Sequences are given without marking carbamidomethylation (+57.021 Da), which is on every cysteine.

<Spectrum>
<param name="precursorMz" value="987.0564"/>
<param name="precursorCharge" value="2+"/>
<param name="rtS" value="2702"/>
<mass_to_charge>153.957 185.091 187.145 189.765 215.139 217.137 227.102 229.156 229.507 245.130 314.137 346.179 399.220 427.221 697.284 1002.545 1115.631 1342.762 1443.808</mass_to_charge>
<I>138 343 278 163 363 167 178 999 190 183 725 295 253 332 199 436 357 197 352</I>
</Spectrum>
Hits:
  TLMAITNILTIDENVAIK (probable)
Modifications: none
Formula: C87H153N21O28S
Share of listed intensity explained: 37%
Bond coverage: 6 of 17
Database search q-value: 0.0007
Observed mass: 1972.098 Da
Residues the ladder does not order: T1-L2, A4-I5, N7-I8, T10-K18
Ion assignments:
- 1002.55: y9
- 1115.63: y10
- 1342.76: y12
- 1443.81: y13
- 215.14: b2
- 346.18: b3
- 187.15: a2

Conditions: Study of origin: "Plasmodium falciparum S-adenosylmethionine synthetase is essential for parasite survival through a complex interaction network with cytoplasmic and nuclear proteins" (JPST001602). The protein sample was treated with trypsin for digestion. Fragment ions were generated by HCD.